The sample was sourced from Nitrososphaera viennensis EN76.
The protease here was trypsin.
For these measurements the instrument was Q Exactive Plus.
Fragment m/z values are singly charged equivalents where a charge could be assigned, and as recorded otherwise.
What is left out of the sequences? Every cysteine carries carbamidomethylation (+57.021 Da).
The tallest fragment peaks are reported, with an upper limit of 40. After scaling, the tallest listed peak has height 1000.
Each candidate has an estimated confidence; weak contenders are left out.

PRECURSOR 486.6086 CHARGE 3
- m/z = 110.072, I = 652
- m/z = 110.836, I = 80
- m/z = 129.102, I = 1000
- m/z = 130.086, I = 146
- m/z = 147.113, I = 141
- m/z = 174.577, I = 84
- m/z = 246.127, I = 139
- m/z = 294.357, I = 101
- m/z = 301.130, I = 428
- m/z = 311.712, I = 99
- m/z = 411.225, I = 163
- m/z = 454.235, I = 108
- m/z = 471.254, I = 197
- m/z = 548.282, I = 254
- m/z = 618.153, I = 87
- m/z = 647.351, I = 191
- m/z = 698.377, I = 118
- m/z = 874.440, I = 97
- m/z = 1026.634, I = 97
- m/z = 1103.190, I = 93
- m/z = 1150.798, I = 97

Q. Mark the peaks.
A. 110.07 = Imm-H | 129.10 = y1-H2O | 130.09 = y1-NH3 | 147.11 = y1 | 301.13 = internal HY | 411.23 = y3 | 454.24 = b4-NH3 | 471.25 = b4 | 548.28 = y4 | 647.35 = y5 | 698.38 = b6

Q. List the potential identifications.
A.
  KLNDLNLVHYTK | 0.99

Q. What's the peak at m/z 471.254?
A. The annotation at m/z 471.254 is b4, which stands for the first 4 residues (KLND), charge 1+.